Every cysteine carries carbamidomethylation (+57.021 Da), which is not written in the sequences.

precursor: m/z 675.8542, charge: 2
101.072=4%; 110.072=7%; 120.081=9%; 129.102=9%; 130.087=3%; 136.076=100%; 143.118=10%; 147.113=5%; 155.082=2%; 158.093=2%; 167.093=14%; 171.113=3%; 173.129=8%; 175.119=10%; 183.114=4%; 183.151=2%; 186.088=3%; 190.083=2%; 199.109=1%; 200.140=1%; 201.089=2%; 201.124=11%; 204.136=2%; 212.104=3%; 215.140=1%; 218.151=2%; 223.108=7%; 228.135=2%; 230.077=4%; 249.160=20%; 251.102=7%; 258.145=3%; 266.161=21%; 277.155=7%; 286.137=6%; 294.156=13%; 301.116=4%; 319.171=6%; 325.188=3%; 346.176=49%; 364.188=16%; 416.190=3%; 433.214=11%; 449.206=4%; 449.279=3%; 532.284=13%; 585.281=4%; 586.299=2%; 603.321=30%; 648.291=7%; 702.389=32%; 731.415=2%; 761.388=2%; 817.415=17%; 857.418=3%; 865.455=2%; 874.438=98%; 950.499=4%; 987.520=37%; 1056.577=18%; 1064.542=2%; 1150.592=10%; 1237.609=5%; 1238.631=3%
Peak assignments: y1 +R = 175.12, y3 +GS = 319.17, y4 +N = 433.21, y5 +V = 532.28, y6 +A = 603.32, y7 +V = 702.39, y8 +D = 817.42, y9 +G = 874.44, y10 +L = 987.52, y11 +Y = 1150.59, y12 +S = 1237.61, b2 +LS = 201.12, b3 +Y = 364.19, y1-NH3 = 158.09, y4-NH3 = 416.19, y6-NH3 = 586.30, y9-NH3 = 857.42, b2-H2O = 183.11, b3-H2O = 346.18, a2 = 173.13, int LG-CO = 143.12, int LG = 171.11, int SY-CO = 223.11, int YL-CO = 249.16, int SY = 251.10, int YL = 277.16, int LGD = 286.14, int YLGD = 449.21, immonium Y = 136.08
Shortlist: {"LSYLGDVAVNGSR": "99%"}
Modified residues: none
Mass error: -0.1 ppm
Bonds covered: 11 of 12
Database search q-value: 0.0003
Measured neutral mass: 1349.694 Da
Cleavage: one end was not made by the enzyme

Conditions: The material is from Verticillium dahliae JR2. Experimental condition: strain: JR2; material: mycelium; medium: simulated xylem medium; time: 2 days; extract: GFP pull-down eluate. The protease here was trypsin. Measured on Q Exactive HF. Multiply charged fragments may be listed at their singly charged m/z, since the data were charge-deconvoluted.